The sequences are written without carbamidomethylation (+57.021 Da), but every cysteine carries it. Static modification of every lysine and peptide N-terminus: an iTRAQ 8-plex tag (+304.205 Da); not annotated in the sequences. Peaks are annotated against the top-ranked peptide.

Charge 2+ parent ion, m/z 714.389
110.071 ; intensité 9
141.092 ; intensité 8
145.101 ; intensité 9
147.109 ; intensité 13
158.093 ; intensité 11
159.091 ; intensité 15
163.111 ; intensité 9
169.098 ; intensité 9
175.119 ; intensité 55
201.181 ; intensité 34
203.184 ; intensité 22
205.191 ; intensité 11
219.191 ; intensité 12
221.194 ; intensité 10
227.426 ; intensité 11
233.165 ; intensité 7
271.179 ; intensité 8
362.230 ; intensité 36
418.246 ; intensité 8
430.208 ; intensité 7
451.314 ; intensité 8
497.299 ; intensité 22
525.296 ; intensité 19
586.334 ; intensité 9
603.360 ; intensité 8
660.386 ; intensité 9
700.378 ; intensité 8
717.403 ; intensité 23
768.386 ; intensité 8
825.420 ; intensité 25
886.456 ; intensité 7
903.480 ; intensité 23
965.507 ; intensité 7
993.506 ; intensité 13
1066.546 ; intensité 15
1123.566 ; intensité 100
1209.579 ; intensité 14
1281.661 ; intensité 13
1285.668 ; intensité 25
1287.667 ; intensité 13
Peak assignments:
y1 +R	175.119
y5	603.360
y6 +G	660.386
y7 +G	717.403
y8 +W	903.480
y9 +Y	1066.546
b1 +G	362.230
b2 +Y	525.296
b5 +WGG	825.420
b7 +PA	993.506
y1-NH3	158.093
y2-NH3	271.179
y3-NH3	418.246
y5-NH3	586.334
y7-NH3	700.378
y8-NH3	886.456
a2	497.299
a7	965.507
internal PA	169.098
Imm-W	159.091
Peptide candidates:
#1 GYWGGPAFLR, 99%
Modifications: only the fixed ones
Calculated monoisotopic mass: 1426.7664 Da
Backbone bonds with an ion: 7 of 9
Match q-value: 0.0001
Species: Capra hircus
Neutral mass: 1426.763 Da

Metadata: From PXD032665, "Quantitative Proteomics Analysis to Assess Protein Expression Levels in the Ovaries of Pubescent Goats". The sample originates from Capra hircus. Sample conditions: strain: Anhui white goat; material: ovary; itraq mix: prepubertal and pubertal ovaries. Digest: trypsin. Data acquired on Q Exactive HF.